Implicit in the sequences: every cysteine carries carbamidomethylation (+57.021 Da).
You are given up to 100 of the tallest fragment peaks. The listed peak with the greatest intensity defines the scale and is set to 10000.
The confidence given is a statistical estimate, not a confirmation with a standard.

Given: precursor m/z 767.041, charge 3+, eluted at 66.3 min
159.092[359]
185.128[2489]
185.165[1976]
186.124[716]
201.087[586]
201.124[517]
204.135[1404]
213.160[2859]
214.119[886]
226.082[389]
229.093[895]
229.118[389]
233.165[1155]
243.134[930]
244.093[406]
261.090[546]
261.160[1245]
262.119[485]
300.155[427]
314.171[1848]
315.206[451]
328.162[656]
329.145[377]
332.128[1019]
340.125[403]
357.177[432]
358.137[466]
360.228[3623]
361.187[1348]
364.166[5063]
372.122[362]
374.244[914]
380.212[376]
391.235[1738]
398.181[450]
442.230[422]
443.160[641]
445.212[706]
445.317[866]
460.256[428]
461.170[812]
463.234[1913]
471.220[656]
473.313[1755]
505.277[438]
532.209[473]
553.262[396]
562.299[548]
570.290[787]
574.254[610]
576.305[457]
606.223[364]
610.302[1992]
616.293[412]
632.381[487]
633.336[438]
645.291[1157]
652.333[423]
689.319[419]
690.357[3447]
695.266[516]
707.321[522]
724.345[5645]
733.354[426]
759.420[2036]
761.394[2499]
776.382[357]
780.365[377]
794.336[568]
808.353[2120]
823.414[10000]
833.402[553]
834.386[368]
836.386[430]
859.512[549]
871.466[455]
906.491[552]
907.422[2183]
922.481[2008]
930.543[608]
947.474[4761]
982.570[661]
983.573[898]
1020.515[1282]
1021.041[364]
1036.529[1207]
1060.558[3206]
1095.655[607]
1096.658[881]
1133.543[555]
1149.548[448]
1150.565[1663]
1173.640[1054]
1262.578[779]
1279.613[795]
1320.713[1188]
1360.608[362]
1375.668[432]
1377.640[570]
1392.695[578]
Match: LAEMEAYVLENNVVNFVCGK - 0.99
PTMs: only the fixed ones; Chemical formula: C101H159N25O32S2; Monoisotopic mass: 2298.1024 Da; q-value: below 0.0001; Order not fixed by the main ion series: L1-A2, G19-K20
Fragment annotation: 185.128 b2; 185.165 internal VL-28; 186.124 y2-18; 201.087 internal AE; 204.135 y2; 213.160 internal VL; 214.119 internal NV; 226.082 internal EN-18; 229.093 internal NN; 243.134 internal LE; 244.093 internal EN; 261.090 internal EM; 262.119 internal NF; 314.171 b3; 328.162 internal NNV; 332.128 internal AEM; 340.125 internal ENN-18; 357.177 internal LEN; 358.137 internal ENN; 361.187 internal VNF; 364.166 y3; 445.212 b4; 460.256 internal VVNF; 461.170 internal AEME; 463.234 y4; 471.220 internal LENN; 574.254 b5; 610.302 y5; 645.291 b6; 707.321 y6-17; 724.345 y6; 780.365 a7; 808.353 b7; 823.414 y7; 907.422 b8; 922.481 y8; 1020.515 b9; 1036.529 y9; 1133.543 y10-17; 1149.548 b10; 1150.565 y10; 1262.578 y11-17; 1279.613 y11; 1360.608 b12-17; 1375.668 y12-17; 1377.640 b12; 1392.695 y12

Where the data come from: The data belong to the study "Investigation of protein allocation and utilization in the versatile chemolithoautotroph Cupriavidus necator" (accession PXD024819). Sample source (organism): Cupriavidus necator H16. Experimental condition: strain: H16 (DSM 428); genome: GCA_000009285.2; material: whole cells; setting: chemostat steady state; medium: minimal medium, ammonium limitation (fructose carbon source); dilution rate: 0.20 per hour. Proteolysis: trypsin. Spectra from Q Exactive HF, fragmentation method HCD.